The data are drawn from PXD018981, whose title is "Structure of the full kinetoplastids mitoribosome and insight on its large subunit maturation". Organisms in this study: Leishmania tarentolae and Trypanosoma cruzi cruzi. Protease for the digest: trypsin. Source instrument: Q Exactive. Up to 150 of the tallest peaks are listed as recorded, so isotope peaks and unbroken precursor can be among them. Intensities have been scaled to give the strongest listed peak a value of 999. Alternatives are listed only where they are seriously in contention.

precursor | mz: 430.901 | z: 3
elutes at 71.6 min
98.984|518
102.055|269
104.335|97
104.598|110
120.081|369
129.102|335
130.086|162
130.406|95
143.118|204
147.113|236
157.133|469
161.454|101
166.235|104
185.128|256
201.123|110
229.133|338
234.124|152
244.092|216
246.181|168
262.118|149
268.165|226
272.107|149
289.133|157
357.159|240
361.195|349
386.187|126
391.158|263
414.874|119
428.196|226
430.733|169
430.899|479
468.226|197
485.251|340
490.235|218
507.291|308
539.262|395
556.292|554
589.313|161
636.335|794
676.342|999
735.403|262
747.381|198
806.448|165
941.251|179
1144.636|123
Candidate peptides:
1. KC(cam)PVAVENFVK | 99%
Modifications: carbamidomethylation on C2
Order taken from the database: K1-C2, N8-F9
Fragment ions: y1 (147.113) | y2 (246.181) | y4 (507.291) | y5 (636.335) | y6 (735.403) | y7 (806.448) | b2 (289.133) | b3 (386.187) | b4 (485.251) | b5 (556.292) | y1-H2O (129.102) | y1-NH3 (130.086) | b2-NH3 (272.107) | b4-NH3 (468.226) | b4-H2O^2 (234.124) | b5-NH3 (539.262) | prec^3 (430.899) | EN internal (244.092) | NF internal (262.118) | PVA internal (268.165) | C(cam)PV internal (357.159) | ENF internal (391.158) | C(cam)PVA internal (428.196) | Imm-E (102.055) | Imm-F (120.081)